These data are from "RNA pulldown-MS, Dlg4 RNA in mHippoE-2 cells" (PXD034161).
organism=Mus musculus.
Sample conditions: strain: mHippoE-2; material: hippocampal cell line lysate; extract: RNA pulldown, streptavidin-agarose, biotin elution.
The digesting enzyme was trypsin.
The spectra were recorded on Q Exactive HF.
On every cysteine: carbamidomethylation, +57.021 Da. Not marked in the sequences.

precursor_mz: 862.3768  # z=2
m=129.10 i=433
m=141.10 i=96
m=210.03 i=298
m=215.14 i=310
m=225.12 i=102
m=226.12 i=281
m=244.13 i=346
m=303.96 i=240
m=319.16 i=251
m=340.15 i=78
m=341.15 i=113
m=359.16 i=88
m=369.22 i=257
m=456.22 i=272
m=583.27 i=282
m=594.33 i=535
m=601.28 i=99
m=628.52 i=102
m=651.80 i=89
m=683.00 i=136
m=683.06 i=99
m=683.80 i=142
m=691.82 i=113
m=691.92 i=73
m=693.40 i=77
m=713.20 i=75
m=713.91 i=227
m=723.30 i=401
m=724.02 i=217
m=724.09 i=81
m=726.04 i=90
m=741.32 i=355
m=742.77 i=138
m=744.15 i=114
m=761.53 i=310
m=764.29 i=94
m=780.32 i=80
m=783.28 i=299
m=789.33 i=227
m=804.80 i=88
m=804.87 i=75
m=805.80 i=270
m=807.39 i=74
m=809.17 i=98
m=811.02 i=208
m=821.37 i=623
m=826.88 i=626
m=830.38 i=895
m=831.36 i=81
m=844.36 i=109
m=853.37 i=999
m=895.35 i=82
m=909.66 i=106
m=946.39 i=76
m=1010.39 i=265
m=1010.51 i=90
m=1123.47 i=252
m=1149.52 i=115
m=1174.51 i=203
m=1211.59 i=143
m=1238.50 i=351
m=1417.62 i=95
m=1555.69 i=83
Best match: ELDKDLDEYM(+15.99)HGDK - 0.99
Elemental formula: C72H110N18O29S; Bonds covered: 9 of 13; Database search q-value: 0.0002
Annotated peaks: 129.10 = y1-H2O; 215.14 = a2; 225.12 = b2-H2O; 244.13 = y2-H2O; 319.16 = y3; 340.15 = b3-H2O; 359.16 = int. DKD; 456.22 = y4; 583.27 = b5-H2O; 601.28 = b5; 651.80 = y11-CH4SO(2+); 683.80 = y11(2+); 723.30 = b12-NH3(2+); 741.32 = y12(2+); 780.32 = b13-H2O(2+); 789.33 = b13(2+); 830.38 = prec-CH4SO(2+); 831.36 = y7-CH4SO; 853.37 = prec-H2O(2+); 895.35 = y7; 946.39 = y8-CH4SO; 1010.39 = y8; 1123.47 = y9; 1174.51 = y10-CH4SO; 1238.50 = y10; 1417.62 = y12-CH4SO